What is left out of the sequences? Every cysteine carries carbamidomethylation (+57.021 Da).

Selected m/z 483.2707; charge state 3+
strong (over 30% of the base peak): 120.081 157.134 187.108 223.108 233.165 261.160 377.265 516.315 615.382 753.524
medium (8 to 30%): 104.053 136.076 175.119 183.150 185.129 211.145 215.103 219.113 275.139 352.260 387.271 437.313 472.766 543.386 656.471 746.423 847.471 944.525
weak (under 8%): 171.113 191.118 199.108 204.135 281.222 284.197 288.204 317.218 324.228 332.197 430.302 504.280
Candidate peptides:
1) ALFATPTMVEVLR - secure
Modifications: none; Formula: C66H110N16O18S; Calculated mass: 1446.7905 Da; Precursor error: -0.1 ppm; Bonds covered: 10 of 12; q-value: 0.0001; Source protein: Sll0837 protein (sll0837, P73762); Protein positions: 273-285; Protein's organism: Synechocystis sp.; Residues the ladder does not order: A1-L2, A4-T5
Peak annotations: Imm-M (104.05), Imm-F (120.08), a2 (157.13), y1 (175.12), b2 (185.13), y2 (288.20), b3 (332.20), y3 (387.27), y8^2 (472.77), b5 (504.28), y4 (516.32), y5 (615.38), y6 (746.42), y7 (847.47), y8 (944.53)

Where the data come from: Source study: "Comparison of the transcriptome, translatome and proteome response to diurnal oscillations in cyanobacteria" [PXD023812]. The sample under study is from Synechocystis sp. PCC 6803 substr. GT-I. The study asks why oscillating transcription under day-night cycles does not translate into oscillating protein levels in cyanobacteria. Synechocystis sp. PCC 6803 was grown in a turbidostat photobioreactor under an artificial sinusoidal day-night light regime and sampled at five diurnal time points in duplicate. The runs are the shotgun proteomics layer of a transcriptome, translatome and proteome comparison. Recorded for this sample: strain: PCC 6803 substrain GT-I; material: cells; medium: BG-11; setting: turbidostat photobioreactor, artificial day-night light regime, 7% CO2. The peptides result from digestion with trypsin. Fragment spectra were generated by HCD and measured on Q Exactive HF.